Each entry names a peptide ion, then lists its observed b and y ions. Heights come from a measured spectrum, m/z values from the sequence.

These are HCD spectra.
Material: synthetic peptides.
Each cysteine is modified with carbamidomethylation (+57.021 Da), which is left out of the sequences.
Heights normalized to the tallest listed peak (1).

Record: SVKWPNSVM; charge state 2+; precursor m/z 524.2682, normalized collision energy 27
- 150.058=1.00 "y1"
- 187.108=0.52 "b2"
- 249.127=0.24 "y2"
- 315.203=0.08 "b3"
- 356.692=0.09 "b6^2"
- 400.208=0.39 "b7^2"
- 449.743=0.10 "b8^2"
- 501.282=0.29 "b4"
- 547.254=0.32 "y5"
- 598.335=0.14 "b5"
- 712.378=0.62 "b6"
- 733.334=0.28 "y6"
- 799.410=0.70 "b7"
- 861.429=0.99 "y7"
- 898.478=0.44 "b8"

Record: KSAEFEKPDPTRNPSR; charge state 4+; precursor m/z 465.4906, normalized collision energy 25
- 175.119=0.01 "y1"
- 216.134=0.01 "b2"
- 347.181=0.10 "y9^3"
- 359.204=0.01 "y3"
- 389.879=0.04 "y10^3"
- 410.714=0.01 "b7^2"
- 414.228=1.00 "y7^2"
- 416.214=0.03 "b4"
- 432.893=0.01 "y11^3"
- 459.240=0.01 "b8^2"
- 462.905=0.01 "b12^3"
- 471.741=0.02 "y8^2"
- 473.247=0.01 "y4"
- 481.916=0.07 "y12^3"
- 500.920=0.01 "b13^3"
- 516.753=0.39 "b9^2"
- 520.268=0.48 "y9^2"
- 524.930=0.03 "y13^3"
- 548.609=0.10 "y14^3"
- 562.281=0.01 "b15^3"
- 563.282=0.03 "b5"
- 577.620=0.55 "y15^3"
- 584.315=0.04 "y10^2"
- 648.836=0.02 "y11^2"
- 692.325=0.06 "b6"
- 722.371=0.01 "y12^2"
- 786.892=0.01 "y13^2"
- 820.420=0.02 "b7"

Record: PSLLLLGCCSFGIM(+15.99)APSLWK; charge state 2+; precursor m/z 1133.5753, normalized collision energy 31
- 147.113=0.09 "y1"
- 185.092=0.26 "b2"
- 298.176=0.96 "b3"
- 333.192=0.24 "y2"
- 411.260=1.00 "b4"
- 446.276=0.05 "y3"
- 524.344=0.72 "b5"
- 533.308=0.03 "y4"
- 630.361=0.77 "y5"
- 637.428=0.28 "b6"
- 694.450=0.09 "b7"
- 701.398=0.30 "y6"
- 848.433=0.26 "y7"
- 961.518=0.03 "y8"
- 1014.511=0.03 "b9"
- 1018.539=0.22 "y9"
- 1165.607=0.04 "y10"
- 1252.639=0.09 "y11"
- 1412.670=0.09 "y12"
- 1565.752=0.13 "b14"
- 1572.701=0.05 "y13"
- 1629.722=0.22 "y14"

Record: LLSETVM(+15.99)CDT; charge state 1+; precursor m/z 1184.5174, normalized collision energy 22
- 227.175=0.01 "b2"
- 314.207=0.01 "b3"
- 395.123=0.06 "y3"
- 443.250=0.02 "b4"
- 542.159=1.00 "y4"
- 544.298=0.07 "b5"
- 641.227=0.31 "y5"
- 643.366=0.29 "b6"
- 742.275=0.36 "y6"
- 790.401=0.40 "b7"
- 871.317=0.13 "y7"
- 950.432=0.24 "b8"
- 958.349=0.52 "y8"
- 1065.459=0.69 "b9"
- 1071.433=0.03 "y9"

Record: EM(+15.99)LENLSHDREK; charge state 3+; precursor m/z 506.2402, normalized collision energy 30
- 147.113=0.07 "y1"
- 277.085=0.04 "b2"
- 342.675=0.04 "y5^2"
- 386.191=0.05 "y6^2"
- 432.257=0.04 "y3"
- 442.733=0.07 "y7^2"
- 499.754=0.27 "y8^2"
- 547.283=0.06 "y4"
- 564.276=0.54 "y9^2"
- 620.818=1.00 "y10^2"
- 684.342=0.06 "y5"
- 694.335=0.06 "y11^2"
- 771.374=0.09 "y6"
- 884.458=0.02 "y7"

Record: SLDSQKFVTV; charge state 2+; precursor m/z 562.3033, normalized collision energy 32
- 118.086=0.28 "y1"
- 201.123=0.77 "b2"
- 219.134=1.00 "y2"
- 316.150=0.25 "b3"
- 318.202=0.02 "y3"
- 330.172=0.02 "b6^2"
- 403.182=0.07 "b4"
- 403.706=0.04 "b7^2"
- 453.240=0.02 "b8^2"
- 465.271=0.01 "y4"
- 503.764=0.03 "b9^2"
- 531.241=0.12 "b5"
- 593.366=0.14 "y5"
- 659.336=0.14 "b6"
- 721.424=0.03 "y6"
- 806.404=0.57 "b7"
- 808.456=0.09 "y7"
- 905.473=0.39 "b8"
- 923.483=0.21 "y8"
- 1006.520=0.06 "b9"

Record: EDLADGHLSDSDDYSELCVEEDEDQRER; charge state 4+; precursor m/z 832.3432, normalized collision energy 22
- 175.119=0.01 "y1"
- 245.077=0.12 "b2"
- 294.664=0.02 "y4^2"
- 358.161=0.06 "b3"
- 429.198=0.03 "b4"
- 488.872=0.03 "y11^3"
- 526.567=0.05 "y12^3"
- 527.228=0.03 "b10^2"
- 538.734=0.03 "y8^2"
- 569.581=0.02 "y13^3"
- 588.321=0.02 "y4"
- 598.592=0.07 "y14^3"
- 603.255=0.09 "y9^2"
- 652.789=0.15 "y10^2"
- 652.946=0.10 "y15^3"
- 685.771=0.06 "b13^2"
- 732.805=0.54 "y11^2"
- 767.302=0.03 "b14^2"
- 789.347=0.49 "y12^2"
- 853.868=0.44 "y13^2"
- 897.384=1.00 "y14^2"
- 928.383=0.10 "y23^3"
- 966.725=0.20 "y24^3"
- 978.916=0.24 "y15^2"
- 990.404=0.29 "y25^3"
- 1028.099=0.17 "y26^3"
- 1036.429=0.18 "y16^2"
- 1066.441=0.03 "y27^3"
- 1093.943=0.04 "y17^2"
- 1137.459=0.04 "y18^2"
- 1238.488=0.05 "y20^2"
- 1295.030=0.02 "y21^2"
- 1370.534=0.03 "b13"

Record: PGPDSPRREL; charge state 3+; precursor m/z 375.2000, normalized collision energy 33
- 132.102=0.01 "y1"
- 155.081=0.14 "b2"
- 252.134=0.01 "b3"
- 335.703=0.03 "y5^2"
- 367.161=0.03 "b4"
- 379.219=0.59 "y6^2"
- 417.246=0.03 "y3"
- 436.733=0.08 "y7^2"
- 454.193=0.01 "b5"
- 485.259=0.25 "y8^2"
- 496.749=0.02 "b9^2"
- 513.770=1.00 "y9^2"
- 670.399=0.01 "y5"
- 757.432=0.01 "y6"
- 872.458=0.01 "y7"

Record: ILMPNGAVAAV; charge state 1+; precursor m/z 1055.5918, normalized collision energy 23
- 569.312=0.05 "b5"
- 626.333=0.05 "b6"
- 697.370=0.28 "b7"
- 698.383=1.00 "y8"
- 796.439=0.57 "b8"
- 829.424=0.35 "y9"
- 867.476=0.47 "b9"
- 938.513=0.57 "b10"
- 942.508=0.04 "y10"

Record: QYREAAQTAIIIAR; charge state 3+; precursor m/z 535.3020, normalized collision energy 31
- 175.119=0.22 "y1"
- 236.666=0.03 "y4^2"
- 246.156=0.12 "y2"
- 324.659=0.03 "b5^2"
- 359.240=0.45 "y3"
- 360.177=0.05 "b6^2"
- 424.206=0.10 "b7^2"
- 472.324=0.94 "y4"
- 474.730=0.13 "b8^2"
- 585.408=1.00 "y5"
- 648.310=0.10 "b5"
- 656.445=0.49 "y6"
- 719.347=0.43 "b6"
- 757.493=0.49 "y7"
- 847.406=0.20 "b7"
- 1019.490=0.23 "b9"

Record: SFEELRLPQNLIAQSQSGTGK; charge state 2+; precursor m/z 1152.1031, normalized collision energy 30
- 147.113=0.15 "y1"
- 204.134=0.48 "y2"
- 235.108=0.07 "b2"
- 305.182=0.38 "y3"
- 362.203=0.56 "y4"
- 449.235=0.76 "y5"
- 493.193=0.11 "b4"
- 577.294=0.17 "y6"
- 664.326=0.76 "y7"
- 762.378=0.61 "b6"
- 792.385=0.31 "y8"
- 863.422=1.00 "y9"
- 875.462=0.58 "b7"
- 906.010=0.12 "y17^2"
- 976.506=0.14 "y10"
- 1089.590=0.09 "y11"
- 1100.573=0.10 "b9"
- 1327.700=0.23 "b11"
- 1428.744=0.27 "y14"
- 1440.785=0.42 "b12"
- 1511.822=0.13 "b13"

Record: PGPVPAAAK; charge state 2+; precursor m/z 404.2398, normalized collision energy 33
- 147.113=0.22 "y1"
- 155.081=0.36 "b2"
- 218.150=0.10 "y2"
- 252.134=0.04 "b3"
- 289.187=0.06 "y3"
- 327.203=0.10 "y7^2"
- 351.203=0.14 "b4"
- 457.277=1.00 "y5"
- 519.293=0.04 "b6"
- 556.345=0.07 "y6"
- 590.330=0.05 "b7"
- 653.398=0.21 "y7"
- 710.420=0.53 "y8"

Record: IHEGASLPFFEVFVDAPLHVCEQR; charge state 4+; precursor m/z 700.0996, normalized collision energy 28
- 175.119=0.01 "y1"
- 251.150=0.03 "b2"
- 303.178=0.04 "y2"
- 354.687=0.01 "b7^2"
- 380.193=0.01 "b3"
- 403.214=0.11 "b8^2"
- 414.693=0.03 "y6^2"
- 432.220=0.01 "y3"
- 441.887=0.01 "y11^3"
- 476.748=0.06 "b9^2"
- 490.910=0.02 "y12^3"
- 508.251=0.04 "b5"
- 519.761=0.16 "y8^2"
- 523.933=0.01 "y13^3"
- 550.282=0.07 "b10^2"
- 555.280=0.30 "y9^2"
- 592.251=0.04 "y4"
- 595.283=0.06 "b6"
- 612.793=0.42 "y10^2"
- 614.803=0.23 "b11^2"
- 615.970=0.01 "y15^3"
- 662.327=0.57 "y11^2"
- 664.338=0.09 "b12^2"
- 697.344=0.13 "y17^3"
- 708.367=0.30 "b7"
- 735.862=1.00 "y12^2"
- 737.872=0.03 "b13^2"
- 785.396=0.33 "y13^2"
- 787.406=0.01 "b14^2"
- 805.420=0.01 "b8"
- 828.378=0.05 "y6"
- 849.917=0.20 "y14^2"
- 923.451=0.12 "y15^2"
- 952.489=0.19 "b9"
- 996.985=0.03 "y16^2"
- 1038.515=0.09 "y8"
- 1045.512=0.05 "y17^2"
- 1099.557=0.04 "b10"
- 1109.552=0.02 "y9"
- 1224.579=0.03 "y10"
- 1228.600=0.12 "b11"
- 1327.668=0.04 "b12"
- 1474.737=0.01 "b13"

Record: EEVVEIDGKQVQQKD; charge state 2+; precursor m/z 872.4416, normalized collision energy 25
- 259.092=0.54 "b2"
- 262.140=0.63 "y2"
- 358.161=1.00 "b3"
- 390.198=0.36 "y3"
- 457.229=0.53 "b4"
- 500.253=0.13 "b9^2"
- 518.257=0.36 "y4"
- 579.809=0.10 "y10^2"
- 586.272=0.62 "b5"
- 617.325=0.21 "y5"
- 644.331=0.26 "y11^2"
- 693.865=0.75 "y12^2"
- 699.356=0.30 "b6"
- 741.875=0.12 "b13^2"
- 743.399=0.69 "y13^2"
- 745.384=0.29 "y6"
- 805.923=0.32 "b14^2"
- 807.920=0.08 "y14^2"
- 814.383=0.32 "b7"
- 930.500=0.77 "y8"
- 999.499=0.10 "b9"
- 1045.527=0.90 "y9"
- 1127.558=0.16 "b10"
- 1158.611=0.55 "y10"
- 1226.626=0.32 "b11"
- 1287.654=0.60 "y11"
- 1354.685=0.25 "b12"
- 1386.722=0.25 "y12"
- 1482.743=0.20 "b13"